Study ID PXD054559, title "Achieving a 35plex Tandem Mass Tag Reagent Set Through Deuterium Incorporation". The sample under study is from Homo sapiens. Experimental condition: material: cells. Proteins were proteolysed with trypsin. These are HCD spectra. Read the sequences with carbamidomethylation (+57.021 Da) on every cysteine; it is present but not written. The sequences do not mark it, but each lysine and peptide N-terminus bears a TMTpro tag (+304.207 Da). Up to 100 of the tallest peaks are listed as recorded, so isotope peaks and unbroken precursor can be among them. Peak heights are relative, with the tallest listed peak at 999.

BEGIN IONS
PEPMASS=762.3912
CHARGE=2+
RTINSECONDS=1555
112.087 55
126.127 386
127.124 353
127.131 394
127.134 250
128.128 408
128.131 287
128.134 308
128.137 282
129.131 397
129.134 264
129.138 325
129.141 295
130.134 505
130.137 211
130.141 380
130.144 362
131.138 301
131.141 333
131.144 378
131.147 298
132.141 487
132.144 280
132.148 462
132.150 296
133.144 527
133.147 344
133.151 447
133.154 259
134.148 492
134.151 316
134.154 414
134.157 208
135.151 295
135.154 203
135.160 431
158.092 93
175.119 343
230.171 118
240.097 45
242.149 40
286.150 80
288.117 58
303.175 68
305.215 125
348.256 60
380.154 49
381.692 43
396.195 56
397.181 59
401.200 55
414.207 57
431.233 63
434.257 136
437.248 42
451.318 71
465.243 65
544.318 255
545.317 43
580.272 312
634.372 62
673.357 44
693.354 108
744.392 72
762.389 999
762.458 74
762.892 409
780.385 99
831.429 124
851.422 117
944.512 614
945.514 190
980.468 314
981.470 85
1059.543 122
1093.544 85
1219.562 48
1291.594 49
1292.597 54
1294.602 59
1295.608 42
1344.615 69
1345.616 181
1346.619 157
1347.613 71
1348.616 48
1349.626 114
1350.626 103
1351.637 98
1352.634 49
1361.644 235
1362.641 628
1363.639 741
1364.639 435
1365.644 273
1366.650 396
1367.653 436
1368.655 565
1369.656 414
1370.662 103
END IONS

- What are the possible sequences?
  {"CDISAEIQQR": "99%"}

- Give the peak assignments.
  y1+ +R (175.12), y2+ +Q (303.18), y3+ +Q (431.23), y4+ +I (544.32), y5+ +E (673.36), y6+ +A (744.39), y7+ +S (831.43), y8+ +I (944.51), y9+ +D (1059.54), b1+ +C (465.24), b2+ +D (580.27), b3+ +I (693.35), b4+ +S (780.39), b5+ +A (851.42), b6+ +E (980.47), b7+ +I (1093.54), y1-NH3+ (158.09), y2-NH3+ (286.15), y3-NH3+ (414.21), a1+ (437.25), parent++ (762.39), SAE internal (288.12), ISAE internal (401.20), imm(R-NH3) (112.09), intact tag (305.22), tag reporter (126.13), tag reporter (127.12), tag reporter (127.13), tag reporter (127.13), tag reporter (128.13), tag reporter (128.13), tag reporter (128.13), tag reporter (128.14), tag reporter (129.13), tag reporter (129.13), tag reporter (129.14), tag reporter (129.14), tag reporter (130.13), tag reporter (130.14), tag reporter (130.14), tag reporter (130.14), tag reporter (131.14), tag reporter (131.14), tag reporter (131.14), tag reporter (131.15), tag reporter (132.14), tag reporter (132.14), tag reporter (132.15), tag reporter (132.15), tag reporter (133.14), tag reporter (133.15), tag reporter (133.15), tag reporter (133.15), tag reporter (134.15), tag reporter (134.15), tag reporter (134.15), tag reporter (134.16), tag reporter (135.15), tag reporter (135.15), tag reporter (135.16), y4+ 13C (545.32), parent++ 13C (762.89), y8+ 13C (945.51), b6+ 13C (981.47)